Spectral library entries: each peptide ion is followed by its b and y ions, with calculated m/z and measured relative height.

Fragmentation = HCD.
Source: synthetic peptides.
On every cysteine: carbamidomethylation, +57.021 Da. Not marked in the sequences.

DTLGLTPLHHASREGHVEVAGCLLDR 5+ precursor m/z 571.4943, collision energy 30
1032.514 : 14.31 <y9+>
1022.000 : 4.50 <y18++>
953.471 : 27.86 <y17++>
903.472 : 28.86 <y8+>
884.942 : 11.46 <y16++>
855.439 : 4.46 <b24+++>
842.099 : 25.39 <y23+++>
804.403 : 62.60 <y7+>
785.398 : 47.56 <y21+++>
751.715 : 86.52 <y20+++>
733.366 : 84.03 <y6+>
719.364 : 14.97 <y19+++>
698.372 : 8.76 <b7+>
681.669 : 20.31 <y18+++>
676.345 : 64.70 <y5+>
650.998 : 4.29 <b18+++>
635.983 : 11.47 <y17+++>
566.295 : 11.11 <y10++>
543.291 : 8.48 <b10++>
516.314 : 78.56 <y4+>
510.267 : 2.27 <b14+++>
452.239 : 3.30 <y8++>
403.230 : 100.00 <y3+>
402.705 : 4.25 <y7++>
387.187 : 13.09 <b4+>
386.208 : 2.92 <b11+++>
367.187 : 2.52 <y6++>
338.676 : 10.22 <y5++>
290.146 : 34.16 <y2+>
258.661 : 4.02 <y4++>
217.082 : 58.94 <b2+>
175.119 : 52.69 <y1+>

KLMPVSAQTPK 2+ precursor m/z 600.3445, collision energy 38
1071.587 : 14.14 <y10+>
958.503 : 38.47 <y9+>
855.476 : 3.56 <b8+>
827.462 : 100.00 <y8+>
730.409 : 24.28 <y7+>
727.417 : 4.27 <b7+>
656.380 : 2.75 <b6+>
631.341 : 56.55 <y6+>
569.348 : 2.37 <b5+>
544.309 : 15.42 <y5+>
527.292 : 3.28 <b10++>
479.755 : 13.52 <y9++>
473.272 : 15.93 <y4+>
414.235 : 13.24 <y8++>
373.227 : 37.53 <b3+>
345.213 : 30.18 <y3+>
244.166 : 84.15 <y2+>
242.186 : 21.68 <b2+>
147.113 : 54.78 <y1+>

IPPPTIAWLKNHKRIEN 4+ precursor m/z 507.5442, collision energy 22
876.498 : 0.37 <b8+>
860.486 : 0.69 <y14++>
704.894 : 1.53 <y11++>
669.375 : 3.66 <y10++>
638.695 : 30.32 <y16+++>
619.381 : 0.86 <b6+>
606.344 : 100.00 <y15+++>
576.336 : 1.54 <y9++>
573.993 : 3.45 <y14+++>
531.289 : 0.57 <y4+>
519.794 : 0.63 <y8++>
506.297 : 0.74 <b5+>
470.265 : 1.61 <y11+++>
455.746 : 0.51 <y7++>
446.586 : 1.09 <y10+++>
398.725 : 0.37 <y6++>
211.144 : 10.09 <b2+>
133.061 : 14.89 <y1+>